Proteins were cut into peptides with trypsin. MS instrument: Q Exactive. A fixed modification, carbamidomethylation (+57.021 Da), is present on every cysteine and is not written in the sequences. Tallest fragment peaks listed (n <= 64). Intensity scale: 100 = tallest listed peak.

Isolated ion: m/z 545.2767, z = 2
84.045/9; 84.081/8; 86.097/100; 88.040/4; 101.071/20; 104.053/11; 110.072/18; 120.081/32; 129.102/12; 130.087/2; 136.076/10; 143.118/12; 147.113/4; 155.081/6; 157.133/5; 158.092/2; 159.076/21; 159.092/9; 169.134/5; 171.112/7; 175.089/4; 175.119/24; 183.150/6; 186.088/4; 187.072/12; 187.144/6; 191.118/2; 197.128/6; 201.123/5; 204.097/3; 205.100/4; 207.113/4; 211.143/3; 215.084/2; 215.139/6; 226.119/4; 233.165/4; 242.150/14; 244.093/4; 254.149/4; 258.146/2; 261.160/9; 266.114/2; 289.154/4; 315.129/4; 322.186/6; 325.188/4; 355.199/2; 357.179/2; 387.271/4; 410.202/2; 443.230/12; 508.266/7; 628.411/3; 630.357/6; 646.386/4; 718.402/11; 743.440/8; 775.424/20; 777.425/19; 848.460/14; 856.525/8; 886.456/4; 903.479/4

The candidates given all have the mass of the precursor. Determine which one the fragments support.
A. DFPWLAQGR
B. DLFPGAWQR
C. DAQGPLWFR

C, sequence DAQGPLWFR. b and y ions that find a matching peak: 1 for A, 1 for B and 8 for C.

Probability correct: 99%
Assigned peaks:
175.119	y(1) +R
322.186	y(2) +F
508.266	y(3) +W
718.402	y(5) +PL
775.424	y(6) +G
903.479	y(7) +Q
187.072	b(2) +DA
315.129	b(3) +Q
158.092	y(1)-NH3
886.456	y(7)-NH3
88.040	a(1)
159.076	a(2)
155.081	internal-GP
183.150	internal-PL-CO
186.088	internal-QG
211.143	internal-PL
84.045	Imm-Q-NH3
86.097	Imm-L/I
101.071	Imm-Q
120.081	Imm-F
159.092	Imm-W
Probable co-eluting peptide: MTLDQIVIR (2+, m/z 544.81): y(3) 387.271, y(5) 628.411, y(6) 743.440, y(7) 856.525